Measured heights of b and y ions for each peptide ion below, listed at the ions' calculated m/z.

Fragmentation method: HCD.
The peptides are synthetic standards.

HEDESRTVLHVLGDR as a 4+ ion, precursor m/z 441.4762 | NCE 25
peak 175.1190 I=11 <y1>
peak 230.6293 I=2 <y4^2>
peak 267.1088 I=6 <b2>
peak 280.1635 I=9 <y5^2>
peak 347.1674 I=42 <y3>
peak 348.6930 I=7 <y6^2>
peak 382.1357 I=7 <b3>
peak 402.1950 I=74 <b10^3>
peak 418.2422 I=59 <y11^3>
peak 428.1832 I=2 <b7^2>
peak 435.2178 I=30 <b11^3>
peak 460.2514 I=100 <y4>
peak 461.2564 I=31 <y12^3>
peak 472.9125 I=3 <b12^3>
peak 477.7174 I=18 <b8^2>
peak 499.5987 I=9 <y13^3>
peak 505.2931 I=5 <y9^2>
peak 511.1783 I=16 <b4>
peak 530.2620 I=7 <b14^3>
peak 534.2595 I=98 <b9^2>
peak 542.6129 I=34 <y14^3>
peak 559.3198 I=38 <y5>
peak 602.7889 I=91 <b10^2>
peak 652.3231 I=6 <b11^2>
peak 1067.5116 I=14 <b9>

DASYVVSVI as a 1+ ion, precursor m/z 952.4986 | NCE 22
peak 417.2708 I=5 <y4>
peak 437.1667 I=25 <b4>
peak 536.2351 I=100 <b5>
peak 635.3035 I=74 <b6>
peak 722.3356 I=41 <b7>
peak 821.4039 I=23 <b8>

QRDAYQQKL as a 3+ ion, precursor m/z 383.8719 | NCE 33
peak 132.1019 I=8 <y1>
peak 143.0871 I=1 <b2^2>
peak 200.6006 I=6 <b3^2>
peak 236.1192 I=4 <b4^2>
peak 260.1969 I=32 <y2>
peak 285.1670 I=5 <b2>
peak 317.6508 I=2 <b5^2>
peak 340.1923 I=1 <y5^2>
peak 388.2554 I=6 <y3>
peak 400.1939 I=64 <b3>
peak 471.2310 I=100 <b4>
peak 516.3140 I=4 <y4>
peak 634.2944 I=32 <b5>
peak 679.3774 I=1 <y5>
peak 762.3529 I=7 <b6>
peak 890.4115 I=2 <b7>

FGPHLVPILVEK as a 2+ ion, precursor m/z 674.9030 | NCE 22
peak 147.1128 I=19 <y1>
peak 276.1554 I=31 <y2>
peak 375.2238 I=12 <y3>
peak 439.2088 I=24 <b4>
peak 487.7947 I=18 <b9^2>
peak 488.3079 I=9 <y4>
peak 537.3289 I=15 <b10^2>
peak 552.2929 I=47 <b5>
peak 572.8581 I=100 <y10^2>
peak 601.3688 I=32 <y11^2>
peak 651.3613 I=58 <b6>
peak 698.4447 I=51 <y6>
peak 797.5131 I=53 <y7>
peak 861.4981 I=10 <b8>
peak 910.5972 I=27 <y8>
peak 974.5822 I=22 <b9>
peak 1047.6561 I=12 <y9>
peak 1073.6506 I=32 <b10>
peak 1202.6932 I=21 <b11>

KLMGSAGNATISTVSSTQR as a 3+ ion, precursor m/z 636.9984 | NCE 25
peak 175.1190 I=15 <y1>
peak 415.7131 I=9 <b9^2>
peak 466.2369 I=30 <b10^2>
peak 491.2572 I=28 <y4>
peak 522.7789 I=20 <b11^2>
peak 566.2950 I=14 <b12^2>
peak 578.2892 I=100 <y5>
peak 677.3577 I=52 <y6>
peak 759.3818 I=12 <b8>
peak 778.4053 I=37 <y7>
peak 830.4189 I=26 <b9>
peak 865.4374 I=80 <y8>
peak 867.9382 I=12 <b18^2>
peak 931.4666 I=28 <b10>
peak 978.5214 I=16 <y9>

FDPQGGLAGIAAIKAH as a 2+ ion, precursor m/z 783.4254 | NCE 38
peak 156.0768 I=100 <y1>
peak 227.1139 I=48 <y2>
peak 263.1026 I=8 <b2>
peak 355.2088 I=51 <y3>
peak 360.1554 I=2 <b3>
peak 468.2929 I=18 <y4>
peak 539.3300 I=14 <y5>
peak 545.2354 I=3 <b5>
peak 602.2569 I=4 <b6>
peak 610.3671 I=17 <y6>
peak 652.3777 I=9 <y14^2>
peak 715.3409 I=2 <b7>
peak 723.4512 I=3 <y7>
peak 780.4727 I=18 <y8>
peak 786.3781 I=2 <b8>
peak 851.5098 I=15 <y9>
peak 964.5938 I=2 <y10>
peak 1021.6153 I=4 <y11>
peak 1078.6367 I=20 <y12>
peak 1206.6953 I=2 <y13>
peak 1303.7480 I=2 <y14>

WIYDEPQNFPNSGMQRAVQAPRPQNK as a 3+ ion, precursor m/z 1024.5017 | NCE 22
peak 300.1707 I=27 <b2>
peak 463.2340 I=7 <b3>
peak 578.2609 I=11 <b4>
peak 707.3035 I=22 <b5>
peak 739.4210 I=3 <y6>
peak 790.9255 I=4 <y14^2>
peak 834.4415 I=3 <y15^2>
peak 932.4149 I=3 <b7>
peak 939.9894 I=47 <y17^2>
peak 982.4414 I=5 <b16^2>
peak 1013.5236 I=20 <y18^2>
peak 1070.5450 I=10 <y19^2>
peak 1134.5743 I=6 <y20^2>
peak 1183.1007 I=100 <y21^2>
peak 1193.5262 I=8 <b9>
peak 1247.6221 I=18 <y22^2>
peak 1305.1355 I=22 <y23^2>
peak 1386.6671 I=39 <y24^2>

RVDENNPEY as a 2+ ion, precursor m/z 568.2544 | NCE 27
peak 182.0812 I=15 <y1>
peak 250.6268 I=1 <b4^2>
peak 256.1768 I=1 <b2>
peak 307.6483 I=1 <b5^2>
peak 311.1237 I=1 <y2>
peak 364.6697 I=14 <b6^2>
peak 371.2037 I=4 <b3>
peak 408.1765 I=26 <y3>
peak 413.1961 I=6 <b7^2>
peak 477.7174 I=2 <b8^2>
peak 500.2463 I=3 <b4>
peak 522.2195 I=1 <y4>
peak 614.2892 I=12 <b5>
peak 728.3322 I=100 <b6>
peak 825.3849 I=1 <b7>
peak 954.4276 I=25 <b8>

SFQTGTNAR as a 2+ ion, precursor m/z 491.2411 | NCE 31
peak 175.1190 I=9 <y1>
peak 231.1270 I=1 <y4^2>
peak 235.1077 I=24 <b2>
peak 246.1561 I=7 <y2>
peak 259.6377 I=1 <y5^2>
peak 310.1616 I=1 <y6^2>
peak 360.1990 I=12 <y3>
peak 363.1663 I=7 <b3>
peak 374.1908 I=3 <y7^2>
peak 461.2467 I=10 <y4>
peak 464.2140 I=3 <b4>
peak 518.2681 I=58 <y5>
peak 619.3158 I=100 <y6>
peak 747.3744 I=56 <y7>

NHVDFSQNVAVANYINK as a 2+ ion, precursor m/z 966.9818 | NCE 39
peak 147.1128 I=7 <y1>
peak 252.1091 I=100 <b2>
peak 261.1557 I=32 <y2>
peak 351.1775 I=30 <b3>
peak 374.2398 I=9 <y3>
peak 466.2045 I=17 <b4>
peak 471.7068 I=10 <b8^2>
peak 521.2410 I=11 <b9^2>
peak 537.3031 I=5 <y4>
peak 556.7596 I=4 <b10^2>
peak 613.2729 I=10 <b5>
peak 651.3461 I=5 <y5>
peak 700.3049 I=5 <b6>
peak 722.3832 I=7 <y6>
peak 821.4516 I=3 <y7>
peak 828.3635 I=7 <b7>
peak 892.4887 I=3 <y8>
peak 942.4064 I=16 <b8>
peak 1041.4749 I=8 <b9>
peak 1112.5120 I=8 <b10>
peak 1211.5803 I=3 <b11>
peak 1282.6174 I=1 <b12>
peak 1396.6604 I=1 <b13>

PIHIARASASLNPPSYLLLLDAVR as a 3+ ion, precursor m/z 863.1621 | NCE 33
peak 175.1190 I=14 <y1>
peak 211.1441 I=13 <b2>
peak 345.2245 I=17 <y3>
peak 348.2030 I=11 <b3>
peak 460.2514 I=7 <y4>
peak 502.7854 I=14 <b10^2>
peak 559.3275 I=7 <b11^2>
peak 573.3355 I=15 <y5>
peak 616.3489 I=30 <b12^2>
peak 630.3715 I=14 <y11^2>
peak 678.8979 I=100 <y12^2>
peak 686.4196 I=18 <y6>
peak 688.4253 I=5 <b6>
peak 799.5036 I=20 <y7>
peak 912.5877 I=14 <y8>
peak 1004.5636 I=10 <b10>
peak 1075.6510 I=7 <y9>
peak 1117.6477 I=15 <b11>
peak 1162.6830 I=13 <y10>
peak 1231.6906 I=60 <b12>
peak 1259.7358 I=40 <y11>
peak 1356.7886 I=29 <y12>

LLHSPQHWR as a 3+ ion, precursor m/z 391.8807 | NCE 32
peak 175.1190 I=32 <y1>
peak 227.1754 I=4 <b2>
peak 249.6322 I=16 <y3^2>
peak 313.6615 I=2 <y4^2>
peak 361.1983 I=54 <y2>
peak 362.1879 I=24 <y5^2>
peak 364.2343 I=9 <b3>
peak 405.7039 I=29 <y6^2>
peak 451.2664 I=4 <b4>
peak 474.2334 I=21 <y7^2>
peak 498.2572 I=49 <y3>
peak 500.2616 I=2 <b8^2>
peak 530.7754 I=1 <y8^2>
peak 626.3157 I=15 <y4>
peak 723.3685 I=100 <y5>
peak 810.4006 I=51 <y6>

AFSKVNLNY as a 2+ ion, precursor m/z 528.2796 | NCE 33
peak 182.0812 I=100 <y1>
peak 219.1128 I=60 <b2>
peak 296.1241 I=34 <y2>
peak 306.1448 I=9 <b3>
peak 324.1792 I=1 <b6^2>
peak 380.7213 I=2 <b7^2>
peak 409.2082 I=4 <y3>
peak 434.2398 I=13 <b4>
peak 523.2511 I=6 <y4>
peak 533.3082 I=36 <b5>
peak 622.3195 I=11 <y5>
peak 647.3511 I=60 <b6>
peak 750.4145 I=10 <y6>
peak 760.4352 I=60 <b7>
peak 837.4465 I=68 <y7>
peak 874.4781 I=13 <b8>
peak 984.5149 I=3 <y8>